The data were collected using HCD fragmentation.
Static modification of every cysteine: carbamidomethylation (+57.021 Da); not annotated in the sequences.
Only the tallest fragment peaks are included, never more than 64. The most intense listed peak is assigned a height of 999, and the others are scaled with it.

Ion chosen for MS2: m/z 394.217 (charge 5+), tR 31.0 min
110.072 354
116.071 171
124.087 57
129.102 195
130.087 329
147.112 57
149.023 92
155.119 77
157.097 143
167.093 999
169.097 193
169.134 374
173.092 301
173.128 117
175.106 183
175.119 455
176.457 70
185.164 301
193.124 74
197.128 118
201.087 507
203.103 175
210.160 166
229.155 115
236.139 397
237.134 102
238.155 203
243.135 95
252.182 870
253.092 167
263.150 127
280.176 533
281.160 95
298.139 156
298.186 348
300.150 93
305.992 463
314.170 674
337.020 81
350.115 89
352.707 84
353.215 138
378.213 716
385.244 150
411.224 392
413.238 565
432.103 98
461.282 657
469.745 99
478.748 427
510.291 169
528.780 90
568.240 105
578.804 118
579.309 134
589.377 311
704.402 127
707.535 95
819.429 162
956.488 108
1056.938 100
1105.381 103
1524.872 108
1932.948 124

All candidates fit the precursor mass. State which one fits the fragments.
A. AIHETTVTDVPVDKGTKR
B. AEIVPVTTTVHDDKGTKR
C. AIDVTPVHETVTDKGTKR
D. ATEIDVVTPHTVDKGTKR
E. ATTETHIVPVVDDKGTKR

Candidate B: AEIVPVTTTVHDDKGTKR.

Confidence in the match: 0.99
Assigned peaks:
110.072  immonium H
173.092  a2
175.119  y1
197.128  y5^3+
201.087  b2
314.170  b3
352.707  y6^2+
385.244  a4
413.238  b4
461.282  y4
469.745  y8-H2O^2+
478.748  y8^2+
510.291  b5
578.804  y10^2+
579.309  y10^2+ isotope
589.377  y5
704.402  y6
819.429  y7
956.488  y8